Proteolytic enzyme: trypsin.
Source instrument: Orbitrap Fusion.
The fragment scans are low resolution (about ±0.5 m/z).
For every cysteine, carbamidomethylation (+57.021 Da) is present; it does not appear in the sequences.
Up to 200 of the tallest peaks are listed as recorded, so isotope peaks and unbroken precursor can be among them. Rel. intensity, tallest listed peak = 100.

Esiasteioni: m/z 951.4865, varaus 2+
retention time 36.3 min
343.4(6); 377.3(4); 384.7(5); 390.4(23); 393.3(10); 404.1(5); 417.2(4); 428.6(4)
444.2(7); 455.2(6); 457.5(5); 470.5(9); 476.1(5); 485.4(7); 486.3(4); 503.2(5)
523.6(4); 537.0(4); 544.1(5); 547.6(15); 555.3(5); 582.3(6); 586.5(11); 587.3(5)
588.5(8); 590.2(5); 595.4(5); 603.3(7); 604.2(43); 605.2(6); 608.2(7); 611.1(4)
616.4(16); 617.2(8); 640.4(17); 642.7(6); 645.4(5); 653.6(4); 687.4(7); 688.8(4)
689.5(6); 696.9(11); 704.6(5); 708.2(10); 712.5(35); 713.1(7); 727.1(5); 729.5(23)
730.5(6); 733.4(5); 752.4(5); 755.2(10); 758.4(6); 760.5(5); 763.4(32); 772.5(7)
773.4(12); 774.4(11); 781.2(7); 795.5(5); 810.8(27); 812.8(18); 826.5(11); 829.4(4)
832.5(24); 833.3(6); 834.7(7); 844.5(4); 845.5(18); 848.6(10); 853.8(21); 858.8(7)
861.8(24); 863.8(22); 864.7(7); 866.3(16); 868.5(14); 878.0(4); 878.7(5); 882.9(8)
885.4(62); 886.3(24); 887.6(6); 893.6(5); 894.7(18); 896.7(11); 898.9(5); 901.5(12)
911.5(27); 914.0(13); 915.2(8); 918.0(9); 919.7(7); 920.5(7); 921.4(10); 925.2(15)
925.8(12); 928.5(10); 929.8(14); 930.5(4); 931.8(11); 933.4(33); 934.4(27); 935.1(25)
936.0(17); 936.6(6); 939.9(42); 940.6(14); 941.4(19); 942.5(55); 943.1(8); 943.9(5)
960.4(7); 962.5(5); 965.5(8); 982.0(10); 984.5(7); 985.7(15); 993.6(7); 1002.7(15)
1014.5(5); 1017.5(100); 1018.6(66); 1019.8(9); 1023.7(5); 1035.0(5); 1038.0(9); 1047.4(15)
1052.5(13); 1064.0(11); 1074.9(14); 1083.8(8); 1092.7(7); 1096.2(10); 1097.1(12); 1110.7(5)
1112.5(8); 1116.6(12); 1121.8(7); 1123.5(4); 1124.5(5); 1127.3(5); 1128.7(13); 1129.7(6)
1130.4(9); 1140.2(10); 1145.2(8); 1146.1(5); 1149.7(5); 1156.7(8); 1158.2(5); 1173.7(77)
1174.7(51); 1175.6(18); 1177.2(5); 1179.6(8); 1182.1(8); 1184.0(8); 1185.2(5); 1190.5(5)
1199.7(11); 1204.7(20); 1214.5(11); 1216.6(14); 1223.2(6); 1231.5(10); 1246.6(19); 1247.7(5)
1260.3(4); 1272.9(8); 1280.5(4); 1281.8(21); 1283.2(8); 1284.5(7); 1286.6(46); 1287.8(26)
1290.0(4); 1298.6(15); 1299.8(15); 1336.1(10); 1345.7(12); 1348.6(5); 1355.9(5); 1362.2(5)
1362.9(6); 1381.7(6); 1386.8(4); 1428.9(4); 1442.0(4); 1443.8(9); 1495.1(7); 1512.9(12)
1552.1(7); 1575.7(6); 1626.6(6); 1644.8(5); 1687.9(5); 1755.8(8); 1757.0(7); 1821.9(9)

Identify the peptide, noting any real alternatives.
1) INECVIGVGDAAVTLGGEK (confidence 99%)

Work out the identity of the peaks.
390.4  y4
503.2  y5
604.2  y6
845.5  y9
960.4  y10
1017.5  y11
1116.6  y12
1173.7  y13
1286.6  y14
773.4  y16++
616.4  b5
729.5  b6
885.4  b8
1128.7  b11
1199.7  b12
1298.6  b13
1512.9  b15
1755.8  b18
485.4  y5-H2O
712.5  b6-NH3
868.5  b8-NH3
1381.7  b14-H2O
758.4  a7
605.2  y6 isotope
730.5  b6 isotope
886.3  b8 isotope
1018.6  y11 isotope
1129.7  b11 isotope
1174.7  y13 isotope
1287.8  y14 isotope
1299.8  b13 isotope

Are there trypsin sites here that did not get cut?
No missed sites.

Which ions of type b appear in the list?
b5, b6, b8, b11, b12, b13, b15 and b18.

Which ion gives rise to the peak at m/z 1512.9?
You are looking at b15 at m/z 1512.9, which corresponds to the first 15 residues (INECVIGVGDAAVTL), charge 1+.